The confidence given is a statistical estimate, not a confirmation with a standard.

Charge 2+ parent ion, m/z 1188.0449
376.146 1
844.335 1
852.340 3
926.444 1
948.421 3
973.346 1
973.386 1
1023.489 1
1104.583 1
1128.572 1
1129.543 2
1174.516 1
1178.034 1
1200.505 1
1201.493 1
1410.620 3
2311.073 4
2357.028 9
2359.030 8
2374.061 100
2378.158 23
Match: LM[Oxidation]SSNSTDLPLNIEC[Propionamide]FM[Oxidation]NDK (90%)
PTMs: oxidation on M2, propionamide on C15 and oxidation on M17
Chemical formula: C98H159N25O37S3
Theoretical neutral mass: 2374.0491 Da
Error: +11.0 ppm
Share of listed intensity explained: 4%
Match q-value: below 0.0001
Protein: Heat shock protein 105 kDa (HSPH1, Q92598)
Protein positions: 276-295
Species: Homo sapiens
Peak labels:
| m/z | ion |
|---|---|
| 844.335 | y(6) |
| 852.340 | b(8) |
| 973.386 | y(7) |
| 1200.505 | y(9) |

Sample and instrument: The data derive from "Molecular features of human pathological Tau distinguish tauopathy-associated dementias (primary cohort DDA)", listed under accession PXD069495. The sample derives from Homo sapiens. For digestion, trypsin was used. Acquired on timsTOF Pro.